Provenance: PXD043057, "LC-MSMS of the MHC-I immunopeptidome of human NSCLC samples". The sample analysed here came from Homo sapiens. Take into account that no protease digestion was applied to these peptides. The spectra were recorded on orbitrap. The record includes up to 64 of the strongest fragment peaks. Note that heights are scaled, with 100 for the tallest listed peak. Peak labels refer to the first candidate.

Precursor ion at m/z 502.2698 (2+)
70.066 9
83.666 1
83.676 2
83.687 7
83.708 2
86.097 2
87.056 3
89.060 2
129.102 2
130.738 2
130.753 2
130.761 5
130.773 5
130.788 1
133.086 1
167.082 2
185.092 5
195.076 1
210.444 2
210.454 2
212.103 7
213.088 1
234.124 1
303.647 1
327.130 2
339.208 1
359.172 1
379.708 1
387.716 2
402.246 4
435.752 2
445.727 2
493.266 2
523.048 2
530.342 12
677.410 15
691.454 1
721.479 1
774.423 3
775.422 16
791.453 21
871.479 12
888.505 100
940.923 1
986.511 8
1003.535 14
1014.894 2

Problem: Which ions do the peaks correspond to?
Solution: imm(P) (70.066); imm(L/I) (86.097); imm(N) (87.056); a2 (185.092); b2-18 (195.076); PN internal (212.103); b2 (213.088); b3 (327.130); y5(2+) (339.208); PNF internal (359.172); y6-17(2+) (387.716); y3 (402.246); precursor-18(2+) (493.266); y4 (530.342); y5 (677.410); y6-17 (774.423); y6 (791.453); y7-17 (871.479); y7 (888.505); precursor (1003.535)

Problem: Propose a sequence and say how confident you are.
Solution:
* DPNFKNRL - 0.99

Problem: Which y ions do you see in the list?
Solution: y3, y4, y5, y6 and y7.